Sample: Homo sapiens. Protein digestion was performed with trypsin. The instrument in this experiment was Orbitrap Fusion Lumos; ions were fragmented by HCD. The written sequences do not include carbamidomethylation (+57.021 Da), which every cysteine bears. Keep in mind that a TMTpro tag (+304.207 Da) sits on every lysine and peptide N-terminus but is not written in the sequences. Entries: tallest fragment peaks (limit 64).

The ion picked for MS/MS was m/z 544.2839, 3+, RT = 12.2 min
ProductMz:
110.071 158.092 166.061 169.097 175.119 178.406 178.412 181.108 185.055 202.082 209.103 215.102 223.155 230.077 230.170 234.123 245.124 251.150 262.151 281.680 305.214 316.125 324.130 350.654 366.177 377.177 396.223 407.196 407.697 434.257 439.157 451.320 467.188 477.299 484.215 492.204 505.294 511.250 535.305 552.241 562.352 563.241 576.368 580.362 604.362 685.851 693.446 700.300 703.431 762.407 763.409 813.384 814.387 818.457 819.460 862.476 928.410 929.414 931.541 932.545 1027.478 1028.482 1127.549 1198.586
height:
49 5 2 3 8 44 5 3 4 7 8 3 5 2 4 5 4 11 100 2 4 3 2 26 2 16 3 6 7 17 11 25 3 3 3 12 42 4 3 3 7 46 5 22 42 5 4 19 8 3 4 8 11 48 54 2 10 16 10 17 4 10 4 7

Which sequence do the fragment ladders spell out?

Charge 3+ and m/z 544.2839 put the neutral mass of the precursor at 1629.830 Da.

Series: y; read from: C-terminus; start: water plus a proton (19.018):
y1 175.119: +156.101 = R
y2 262.151: +87.032 = S
y3 377.177: +115.026 = D
y4 492.204: +115.027 = D
y5 563.241: +71.037 = A
y6 700.300: +137.059 = H
y7 813.384: +113.084 = L/I
y8 928.410: +115.026 = D
y9 1027.478: +99.068 = V
Last y ion to whole peptide (MH+): 603.36 = maybe L/I + W, after taking off the terminal +304.21; order not shown

b-ion ladder, read starting at the N-terminus, from a single proton (1.007):
b1 434.257: +433.250 = E with the terminal +304.21
b2 505.294: +71.037 = A
b3 604.362: +99.068 = V
b4 703.431: +99.069 = V
b5 818.457: +115.026 = D
b6 931.541: +113.084 = L/I

The matched peptide is EAVVDLHADDSR, calculated mass 1629.828 Da. The masses do not tell L from I, so that choice is not read from the ladders.

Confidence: 0.99
Annotated peaks:
- 262.151: y2
- 110.071: imm. H
- 818.457: b5
- 563.241: y5
- 604.362: b3
- 505.294: b2
- 350.654: y6++
- 700.300: y6
- 434.257: b1
- 377.177: y3
- 492.204: y4
- 251.150: internal-LH
- 439.157: internal-HADD
- 928.410: y8
- 931.541: b6
- 813.384: y7
- 175.119: y1
- 703.431: b4
- 209.103: internal-HA
- 407.196: y7++
- 576.368: a3
- 158.092: y1-NH3
- 223.155: internal-LH-CO
- 1027.478: y9
- 245.124: y2-NH3
- 305.214: intact tag
- 215.102: internal-VD
- 477.299: a2
- 181.108: internal-HA-CO
- 366.177: internal-DLH
- 324.130: internal-HAD